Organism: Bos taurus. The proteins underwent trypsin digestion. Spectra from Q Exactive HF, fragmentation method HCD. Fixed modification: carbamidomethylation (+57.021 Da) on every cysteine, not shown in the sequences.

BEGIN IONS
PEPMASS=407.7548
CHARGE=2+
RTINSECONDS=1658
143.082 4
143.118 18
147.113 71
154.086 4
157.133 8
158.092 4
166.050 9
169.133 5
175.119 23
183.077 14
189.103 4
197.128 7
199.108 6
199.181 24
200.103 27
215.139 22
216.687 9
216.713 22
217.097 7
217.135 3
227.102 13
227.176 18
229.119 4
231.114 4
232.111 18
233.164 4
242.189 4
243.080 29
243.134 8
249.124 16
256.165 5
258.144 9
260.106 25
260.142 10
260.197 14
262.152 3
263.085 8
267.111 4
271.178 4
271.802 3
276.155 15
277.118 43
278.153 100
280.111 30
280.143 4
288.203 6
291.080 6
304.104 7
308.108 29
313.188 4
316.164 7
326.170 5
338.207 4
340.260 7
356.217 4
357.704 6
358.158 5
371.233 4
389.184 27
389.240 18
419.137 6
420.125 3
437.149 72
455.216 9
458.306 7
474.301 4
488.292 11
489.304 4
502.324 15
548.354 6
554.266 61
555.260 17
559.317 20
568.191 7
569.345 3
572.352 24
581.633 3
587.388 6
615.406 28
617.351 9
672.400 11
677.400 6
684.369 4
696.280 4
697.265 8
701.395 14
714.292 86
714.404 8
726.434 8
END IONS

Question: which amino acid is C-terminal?
Lysine, written K.

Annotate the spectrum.
- 147.11: y1
- 276.16: y2
- 389.24: y3
- 502.32: y4
- 615.41: y5
- 200.10: b2
- 313.19: b3
- 258.14: y2-H2O
- 371.23: y3-H2O
- 726.43: y6-NH3
- 183.08: b2-NH3

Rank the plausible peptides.
AQILLEK
Estimated confidence: 0.85
Other candidates: AQLLLEK (prob. 0.15)
The sequence fits with Ile and with Leu.

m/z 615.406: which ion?
The annotation at m/z 615.406 is y5, which stands for the last 5 residues (ILLEK), charge 1+.

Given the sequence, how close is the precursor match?
That is an error of -1.2 ppm, since the calculated m/z is 407.7553.